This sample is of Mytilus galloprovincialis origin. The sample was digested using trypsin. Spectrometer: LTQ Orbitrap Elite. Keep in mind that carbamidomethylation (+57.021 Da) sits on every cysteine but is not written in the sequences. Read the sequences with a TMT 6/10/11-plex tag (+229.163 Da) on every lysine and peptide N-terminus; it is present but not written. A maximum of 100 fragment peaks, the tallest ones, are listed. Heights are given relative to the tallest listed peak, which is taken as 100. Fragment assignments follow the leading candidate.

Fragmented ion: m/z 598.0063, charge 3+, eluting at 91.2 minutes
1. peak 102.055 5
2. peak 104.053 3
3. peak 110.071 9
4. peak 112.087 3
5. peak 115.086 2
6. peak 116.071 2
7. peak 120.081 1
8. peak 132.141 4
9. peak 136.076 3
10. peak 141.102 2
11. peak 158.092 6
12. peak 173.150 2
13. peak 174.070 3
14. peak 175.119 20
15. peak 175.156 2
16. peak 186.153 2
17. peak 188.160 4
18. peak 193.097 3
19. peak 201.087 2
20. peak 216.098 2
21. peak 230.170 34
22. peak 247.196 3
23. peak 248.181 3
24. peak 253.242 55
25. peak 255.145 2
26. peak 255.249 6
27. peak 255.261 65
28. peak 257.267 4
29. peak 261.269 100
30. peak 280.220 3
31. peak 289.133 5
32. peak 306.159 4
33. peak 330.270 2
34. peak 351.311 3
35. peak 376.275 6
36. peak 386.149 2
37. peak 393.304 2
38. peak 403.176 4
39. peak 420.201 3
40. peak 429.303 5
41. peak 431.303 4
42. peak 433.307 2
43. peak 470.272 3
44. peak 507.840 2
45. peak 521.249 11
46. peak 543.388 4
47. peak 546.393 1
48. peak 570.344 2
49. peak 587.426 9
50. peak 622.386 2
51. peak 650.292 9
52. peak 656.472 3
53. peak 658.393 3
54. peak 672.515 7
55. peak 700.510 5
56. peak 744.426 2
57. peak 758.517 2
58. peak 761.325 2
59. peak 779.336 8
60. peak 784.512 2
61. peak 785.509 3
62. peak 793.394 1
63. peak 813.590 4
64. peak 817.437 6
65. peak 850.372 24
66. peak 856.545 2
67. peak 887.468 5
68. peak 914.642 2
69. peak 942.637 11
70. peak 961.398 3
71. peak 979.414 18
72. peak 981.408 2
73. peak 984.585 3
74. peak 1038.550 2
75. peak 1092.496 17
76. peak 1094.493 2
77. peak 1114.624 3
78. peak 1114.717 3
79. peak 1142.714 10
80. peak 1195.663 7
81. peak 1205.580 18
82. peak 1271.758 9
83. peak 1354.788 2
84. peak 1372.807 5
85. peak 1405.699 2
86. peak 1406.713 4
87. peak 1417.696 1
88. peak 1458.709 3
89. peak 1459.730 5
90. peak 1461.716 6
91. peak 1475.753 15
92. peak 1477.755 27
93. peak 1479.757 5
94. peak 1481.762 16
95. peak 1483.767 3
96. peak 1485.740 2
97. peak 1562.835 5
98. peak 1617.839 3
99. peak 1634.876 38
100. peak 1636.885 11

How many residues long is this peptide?
11 residues.

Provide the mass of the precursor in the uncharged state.
Computed: 1790.997 Da. Method: (m/z − 1.00728) × 3.

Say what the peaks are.
- y1, 175.119
- y2, 306.159
- y3, 420.201
- y4, 521.249
- y5, 650.292
- y6, 779.336
- y7, 850.372
- y8, 979.414
- y9, 1092.496
- y10, 1205.580
- b1, 587.426
- b2, 700.510
- b3, 813.590
- b4, 942.637
- b6, 1142.714
- b7, 1271.758
- b8, 1372.807
- y1-17, 158.092
- y2-17, 289.133
- y3-17, 403.176
- y6-18, 761.325
- y8-18, 961.398
- b8-18, 1354.788
- a2, 672.515
- a4, 914.642
- a6, 1114.717
- immonium E, 102.055
- immonium M, 104.053
- immonium R-17, 112.087
- whole tag, 230.170

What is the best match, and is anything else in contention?
KLLEAEETNMR, probability 0.99